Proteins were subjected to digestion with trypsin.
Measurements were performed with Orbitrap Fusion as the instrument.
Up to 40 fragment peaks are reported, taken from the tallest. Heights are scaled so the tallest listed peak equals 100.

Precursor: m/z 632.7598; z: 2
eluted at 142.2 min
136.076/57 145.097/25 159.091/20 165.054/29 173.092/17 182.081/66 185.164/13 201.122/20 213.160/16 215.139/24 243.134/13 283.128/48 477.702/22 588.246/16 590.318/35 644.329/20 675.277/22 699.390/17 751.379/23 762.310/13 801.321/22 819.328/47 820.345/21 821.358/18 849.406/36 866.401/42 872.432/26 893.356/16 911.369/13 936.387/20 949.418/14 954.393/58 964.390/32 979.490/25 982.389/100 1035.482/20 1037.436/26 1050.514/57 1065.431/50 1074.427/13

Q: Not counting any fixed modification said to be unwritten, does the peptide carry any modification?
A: Modifications to report: none.

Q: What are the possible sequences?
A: TAYDHSSGYTY - near certain

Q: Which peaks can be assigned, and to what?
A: b9 982.389, y1 182.081, a9 954.393, imm(Y) 136.076, b10-H2O 1065.431, y2 283.128, b8 819.328, b9-H2O 964.390, a2 145.097, b6 675.277, b8-H2O 801.321, b2 173.092, b5 588.246, b7 762.310, y9-H2O 1074.427